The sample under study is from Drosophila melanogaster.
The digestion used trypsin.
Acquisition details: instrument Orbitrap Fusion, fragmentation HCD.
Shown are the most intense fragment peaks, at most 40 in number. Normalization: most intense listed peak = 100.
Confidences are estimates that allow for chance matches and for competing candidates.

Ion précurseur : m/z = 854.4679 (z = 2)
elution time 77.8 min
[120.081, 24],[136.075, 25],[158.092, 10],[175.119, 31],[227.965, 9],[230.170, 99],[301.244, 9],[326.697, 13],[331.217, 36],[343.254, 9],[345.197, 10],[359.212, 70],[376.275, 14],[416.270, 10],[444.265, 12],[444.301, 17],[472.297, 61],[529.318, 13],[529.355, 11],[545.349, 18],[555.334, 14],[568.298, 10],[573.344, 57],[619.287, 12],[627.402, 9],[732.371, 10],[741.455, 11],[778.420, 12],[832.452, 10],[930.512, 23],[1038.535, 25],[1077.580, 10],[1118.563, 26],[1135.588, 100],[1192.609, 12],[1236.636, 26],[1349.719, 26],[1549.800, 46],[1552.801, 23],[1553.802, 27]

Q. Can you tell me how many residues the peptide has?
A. The peptide has 13 residues.

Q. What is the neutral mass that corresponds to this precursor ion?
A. Subtract 1.00728 from the m/z and multiply the result by 2: 1706.921 Da.

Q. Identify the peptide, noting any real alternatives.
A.
#1 (tmt)-ELTPPYFNLATGR, confident, 99%

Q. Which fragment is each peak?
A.
- 1135.588: y10+
- 230.170: whole tag
- 359.212: b1+
- 472.297: b2+
- 573.344: b3+
- 331.217: a1+
- 175.119: y1+
- 1118.563: y10-NH3+
- 1349.719: y12+
- 1236.636: y11+
- 1038.535: y9+
- 136.075: Y immonium
- 120.081: F immonium
- 930.512: b6+
- 545.349: a3+
- 444.301: a2+
- 555.334: b3-H2O+
- 619.287: int PPYFN
- 778.420: y7+
- 1077.580: b7+
- 568.298: y10++
- 732.371: int PPYFNL
- 158.092: y1-NH3+

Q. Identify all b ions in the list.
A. b1, b2, b3, b6 and b7.

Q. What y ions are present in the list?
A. y1, y7, y9, y10, y11 and y12.

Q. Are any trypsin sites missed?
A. There are none.

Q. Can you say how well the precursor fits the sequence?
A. The computed m/z is 854.4670; the error is therefore +1.0 ppm.